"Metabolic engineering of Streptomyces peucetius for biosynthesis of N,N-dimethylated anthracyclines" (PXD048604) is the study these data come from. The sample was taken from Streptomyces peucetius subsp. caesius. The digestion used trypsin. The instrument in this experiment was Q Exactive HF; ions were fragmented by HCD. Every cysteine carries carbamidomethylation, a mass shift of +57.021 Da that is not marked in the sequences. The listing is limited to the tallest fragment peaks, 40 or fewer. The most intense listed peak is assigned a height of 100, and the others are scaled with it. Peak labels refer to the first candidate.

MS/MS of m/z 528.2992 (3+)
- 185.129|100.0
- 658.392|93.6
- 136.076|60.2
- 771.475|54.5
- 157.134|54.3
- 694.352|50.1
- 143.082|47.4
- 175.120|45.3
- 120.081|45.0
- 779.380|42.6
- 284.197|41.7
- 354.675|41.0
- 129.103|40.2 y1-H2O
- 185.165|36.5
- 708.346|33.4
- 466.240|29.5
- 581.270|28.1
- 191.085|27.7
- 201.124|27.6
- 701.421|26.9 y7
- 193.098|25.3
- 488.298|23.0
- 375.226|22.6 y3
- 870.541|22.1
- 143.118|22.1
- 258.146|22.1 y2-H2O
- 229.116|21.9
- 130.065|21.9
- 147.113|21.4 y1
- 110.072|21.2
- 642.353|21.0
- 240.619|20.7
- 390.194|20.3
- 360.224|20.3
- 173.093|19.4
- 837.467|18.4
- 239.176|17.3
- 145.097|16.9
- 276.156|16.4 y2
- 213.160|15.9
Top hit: QIAVNGGLEGGVIVEK [high]
Modifications: none; Molecular formula: C69H119N19O23; Theoretical neutral mass: 1581.8726 Da; Explained intensity: 11%; Species: Streptomyces peucetius; Order not shown by the fragments: Q1-E9, G10-I13
Another precursor seems to contribute: HRADIDAILDQYR, charge 3, m/z 529.27; its peaks: 175.120 y1 | 466.240 y3 | 581.270 y4 | 694.352 y5 | 708.346 b6 | 779.380 b7